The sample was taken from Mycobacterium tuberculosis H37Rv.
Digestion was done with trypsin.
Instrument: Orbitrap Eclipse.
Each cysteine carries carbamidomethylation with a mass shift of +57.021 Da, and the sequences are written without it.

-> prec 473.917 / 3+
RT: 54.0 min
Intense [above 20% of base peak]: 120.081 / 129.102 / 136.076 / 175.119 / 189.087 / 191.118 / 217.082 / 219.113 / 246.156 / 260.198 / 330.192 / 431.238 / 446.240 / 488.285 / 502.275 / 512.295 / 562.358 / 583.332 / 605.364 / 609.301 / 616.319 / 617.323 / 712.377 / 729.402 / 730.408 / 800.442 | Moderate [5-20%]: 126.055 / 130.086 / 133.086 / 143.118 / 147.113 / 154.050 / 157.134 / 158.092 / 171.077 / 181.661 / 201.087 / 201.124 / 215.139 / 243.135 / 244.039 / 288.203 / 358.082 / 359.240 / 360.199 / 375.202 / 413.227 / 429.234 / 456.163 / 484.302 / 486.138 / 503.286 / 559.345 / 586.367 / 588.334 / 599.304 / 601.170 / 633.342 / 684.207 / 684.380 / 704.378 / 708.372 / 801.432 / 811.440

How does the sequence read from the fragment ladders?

The 3+ precursor at m/z 473.917 corresponds to a neutral mass of 1418.729 Da.

Take water plus a proton (19.018) as the start and read the y series from the C-terminus:
y1 175.119: +156.101 = R
y2 246.156: +71.037 = A
y3 375.202: +129.046 = E
y4 446.240: +71.038 = A
y5 609.301: +163.061 = Y
y6 708.372: +99.071 = V
Mass difference, last y ion to MH+: 711.36 = residues left unassigned

b ladder, read from the N-terminal end, beginning with a proton (1.007):
b(n) 413.227: +412.220 = residues left unassigned
b(n) 512.295: +99.068 = V
b(n) 583.332: +71.037 = A
b(n) 712.377: +129.045 = E
b(n) 811.440: +99.063 = V

Reading, N- to C-terminus: <412.220>VAEVYAEAR (unresolved stretches are given as masses).

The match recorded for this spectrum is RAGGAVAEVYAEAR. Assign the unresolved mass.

- RAGGA: calculated 412.218, observed 412.220
Whole peptide: calculated 1418.727 Da, measured 1418.729.

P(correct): 0.99
What each peak is:
136.076,immonium Y
158.092,y1-NH3
175.119,y1
246.156,y2
375.202,y3
413.227,b5
446.240,y4
484.302,a6
512.295,b6
583.332,b7
609.301,y5
684.380,a8
708.372,y6
712.377,b8
811.440,b9
Likely also present: FALNAANAR, charge 2, m/z 474.26; its peaks: b2 219.113, y3 360.199, y4 431.238, y5 502.275, y6 616.319, y7 729.402, y8 800.442